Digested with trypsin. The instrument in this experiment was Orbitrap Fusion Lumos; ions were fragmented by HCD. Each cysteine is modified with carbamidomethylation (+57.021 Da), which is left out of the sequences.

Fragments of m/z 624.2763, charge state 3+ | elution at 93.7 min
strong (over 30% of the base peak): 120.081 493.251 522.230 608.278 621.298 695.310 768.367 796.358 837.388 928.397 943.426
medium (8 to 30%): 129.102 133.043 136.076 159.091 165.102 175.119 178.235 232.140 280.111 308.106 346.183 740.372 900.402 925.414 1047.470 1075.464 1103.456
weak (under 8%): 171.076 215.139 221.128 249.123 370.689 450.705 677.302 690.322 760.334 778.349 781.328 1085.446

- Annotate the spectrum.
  [(175.119, "y1 +R"), (232.140, "y2 +G"), (346.183, "y3 +N"), (493.251, "y4 +F"), (608.278, "y5 +N(+0.98)"), (695.310, "y6 +S"), (796.358, "y7 +T"), (943.426, "y8 +F"), (1103.456, "y9 +C"), (522.230, "b4"), (621.298, "b5 +V"), (768.367, "b6 +F"), (928.397, "b7 +C"), (1075.464, "b8 +F"), (677.302, "y6-H2O"), (778.349, "y7-H2O"), (925.414, "y8-H2O"), (1085.446, "y9-H2O"), (740.372, "a6"), (900.402, "a7"), (1047.470, "a8"), (221.128, "internal FT-CO"), (249.123, "internal FT"), (280.111, "internal FC-CO"), (308.106, "internal FC"), (120.081, "imm. F"), (133.043, "imm. C(cam)"), (136.076, "imm. Y")]

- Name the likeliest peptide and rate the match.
  SRYDVFCFTSN(+0.98)FNGR (prob. 99%)

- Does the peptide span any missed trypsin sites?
  The enzyme failed to cut after R2, giving a count of 1.

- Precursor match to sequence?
  Against the calculated m/z of 624.2774, the error is -1.8 ppm.

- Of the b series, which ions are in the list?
  b4, b5, b6, b7 and b8.